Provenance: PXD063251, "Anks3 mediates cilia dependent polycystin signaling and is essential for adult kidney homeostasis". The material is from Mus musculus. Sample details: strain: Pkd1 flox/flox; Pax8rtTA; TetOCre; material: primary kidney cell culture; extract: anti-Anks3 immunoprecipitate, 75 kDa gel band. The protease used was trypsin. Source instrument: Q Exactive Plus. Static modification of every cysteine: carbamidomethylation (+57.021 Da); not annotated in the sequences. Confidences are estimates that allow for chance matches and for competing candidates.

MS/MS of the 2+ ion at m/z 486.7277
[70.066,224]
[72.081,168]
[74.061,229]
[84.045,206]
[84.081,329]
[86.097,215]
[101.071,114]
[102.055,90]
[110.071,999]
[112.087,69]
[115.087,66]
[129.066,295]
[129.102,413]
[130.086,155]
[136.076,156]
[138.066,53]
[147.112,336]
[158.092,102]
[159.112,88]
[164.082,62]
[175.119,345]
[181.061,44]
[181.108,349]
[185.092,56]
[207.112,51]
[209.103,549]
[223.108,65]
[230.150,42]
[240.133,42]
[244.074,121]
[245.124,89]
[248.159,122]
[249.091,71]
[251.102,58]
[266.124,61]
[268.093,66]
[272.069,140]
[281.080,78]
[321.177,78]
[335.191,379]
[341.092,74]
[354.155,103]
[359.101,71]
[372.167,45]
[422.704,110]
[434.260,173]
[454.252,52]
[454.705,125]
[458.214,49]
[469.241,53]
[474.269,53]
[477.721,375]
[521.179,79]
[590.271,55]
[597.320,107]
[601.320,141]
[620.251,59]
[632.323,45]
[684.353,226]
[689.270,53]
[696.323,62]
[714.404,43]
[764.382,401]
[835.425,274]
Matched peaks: [(147.112, "y1"), (248.159, "y2"), (335.191, "y3"), (434.260, "y4"), (597.320, "y5"), (684.353, "y6"), (129.102, "y1-18"), (130.086, "y1-17"), (230.150, "y2-18"), (272.069, "b2-17"), (359.101, "b3-17"), (521.179, "b4-18"), (620.251, "b5-18"), (101.071, "a1"), (477.721, "precursor-18^2"), (72.081, "Imm-V"), (74.061, "Imm-T"), (84.045, "Imm-Q-17"), (84.081, "Imm-K-17"), (136.076, "Imm-Y")]
Matches:
* QCSYVSTK (99%)
Modifications: only the fixed ones; Formula: C40H65N11O15S; Calculated monoisotopic mass: 971.4382 Da; Precursor mass error: +2.7 ppm; Explained intensity: 39%; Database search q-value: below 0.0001; Protein match: KAT8 regulatory NSL complex subunit 2 (Kansl2, Q8BQR4); Residues: 60-67; Taxon: Mus musculus; Order not fixed by the main ion series: Q1-C2
Probable co-eluting peptide: HAYFAHAR, 2+, precursor 486.74. Ions: y1 175.119, b2 209.103, b3 372.167, y4 454.252, b5 590.271, y5 601.320, y6 764.382